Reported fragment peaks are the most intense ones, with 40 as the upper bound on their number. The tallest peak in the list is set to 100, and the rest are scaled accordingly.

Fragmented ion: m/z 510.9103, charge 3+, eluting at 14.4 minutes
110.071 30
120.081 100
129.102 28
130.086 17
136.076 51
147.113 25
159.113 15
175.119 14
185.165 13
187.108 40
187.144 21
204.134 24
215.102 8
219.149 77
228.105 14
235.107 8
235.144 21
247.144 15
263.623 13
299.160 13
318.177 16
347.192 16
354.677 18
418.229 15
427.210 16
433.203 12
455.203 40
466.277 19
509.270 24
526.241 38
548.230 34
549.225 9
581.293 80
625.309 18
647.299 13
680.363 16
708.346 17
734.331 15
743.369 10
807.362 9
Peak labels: y1 +K at 147.113; y2 +G at 204.134; y3 +N at 318.177; y4 +D at 433.203; y5 +D at 548.230; y6 +V at 647.299; y7 +S at 734.331; b4 at 455.203; b4++ at 228.105; b5 +A at 526.241; b5++ at 263.623; b6 +V at 625.309; y1-H2O at 129.102; y1-NH3 at 130.086; y2-NH3 at 187.108; b7-H2O at 708.346; b7-H2O++ at 354.677; a4 at 427.210; internal VD at 215.102; imm H at 110.071; imm Y at 136.076
Best hit: (+26)-AGYHAVTASVDDNGK - 0.90
Share of listed intensity explained: 50% | Bonds covered: 10 of 14 | Source protein: Fondue, isoform B (fon, Q9VIX7) | Location: 555-569

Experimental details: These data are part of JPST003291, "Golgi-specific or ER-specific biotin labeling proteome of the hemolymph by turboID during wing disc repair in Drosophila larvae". Sampled organism(s): Drosophila melanogaster. The sample: material: larval hemolymph; genotype: fat body Mgat2-V5-TurboID (Golgi-targeted); treatment: wing disc ablation. Enzymatic digestion was performed using trypsin. Setup: Q Exactive, HCD.